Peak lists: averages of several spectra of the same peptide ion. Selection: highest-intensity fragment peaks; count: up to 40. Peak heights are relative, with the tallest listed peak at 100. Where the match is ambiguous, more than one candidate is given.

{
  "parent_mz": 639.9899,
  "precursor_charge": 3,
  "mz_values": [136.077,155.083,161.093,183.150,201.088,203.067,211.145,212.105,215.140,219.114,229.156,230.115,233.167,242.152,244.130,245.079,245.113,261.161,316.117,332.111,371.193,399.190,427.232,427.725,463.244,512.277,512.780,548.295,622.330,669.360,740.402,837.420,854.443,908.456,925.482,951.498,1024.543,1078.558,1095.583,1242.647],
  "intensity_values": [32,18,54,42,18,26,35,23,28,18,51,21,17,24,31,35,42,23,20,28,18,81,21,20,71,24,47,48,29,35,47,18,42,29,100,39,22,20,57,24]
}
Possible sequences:
1. LGGAQEIANAVAFLASDEAA [probable, 90%]
Mods: none | Molecular formula: C83H132N22O30 | Calculated mass: 1916.9480 Da | Share of listed intensity explained: 41% | Backbone bonds with an ion: 9 of 19 | Protein: 3-oxoacyl-[acyl-carrier-protein] reductase FabG (fabG, P0AEK2) | Species: Escherichia coli | Residues the ladder does not order: L1-Q5, E6-I7, L14-E18
Peak labels:
161.093 → y2
242.152 → internal-AVA
316.117 → internal-DEA
332.111 → internal-SDE
371.193 → internal-QEI
427.232 → b5
669.360 → b7
740.402 → b8
837.420 → b9-NH3
854.443 → b9
908.456 → b10-NH3
925.482 → b10
1024.543 → b11
1078.558 → b12-NH3
1095.583 → b12
1242.647 → b13

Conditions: Sample: Escherichia coli. These are HCD spectra.